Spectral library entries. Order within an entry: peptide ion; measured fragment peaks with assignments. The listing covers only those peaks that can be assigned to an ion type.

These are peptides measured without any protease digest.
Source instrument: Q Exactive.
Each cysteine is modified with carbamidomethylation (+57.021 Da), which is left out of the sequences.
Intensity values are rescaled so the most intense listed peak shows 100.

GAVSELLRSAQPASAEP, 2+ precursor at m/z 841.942
141.102=3 "int(PA-CO)"
159.077=6 "int(SA)"
169.098=6 "int(PA)"
187.108=2 "int(VS)"
201.087=2 "int(AE)"
212.103=1 "int(ASA-H2O)"
217.082=2 "int(SE)"
227.103=17 "y2-H2O"
228.135=1 "b3"
230.113=2 "int(ASA)"
238.118=10 "int(PAS-H2O)"
243.135=1 "int(EL)"
256.130=8 "int(PAS)"
288.119=9 "int(SAE)"
297.155=2 "b4-H2O"
327.166=7 "int(PASA)"
385.172=2 "y4-H2O"
443.239=2 "int(RSAQ)"
444.209=1 "b5"
456.210=25 "y5-H2O"
492.781=1 "b10++"
571.273=10 "y6"
826.480=9 "b8"
913.511=2 "b9"
956.554=7 "a10"
984.548=18 "b10"
1084.611=23 "a11"
1112.608=100 "b11"
1280.696=9 "b13"
1367.735=3 "b14"
1410.774=8 "a15"
1438.768=9 "b15"
1539.823=2 "a16"
1567.812=10 "b16"
Probability correct: 0.99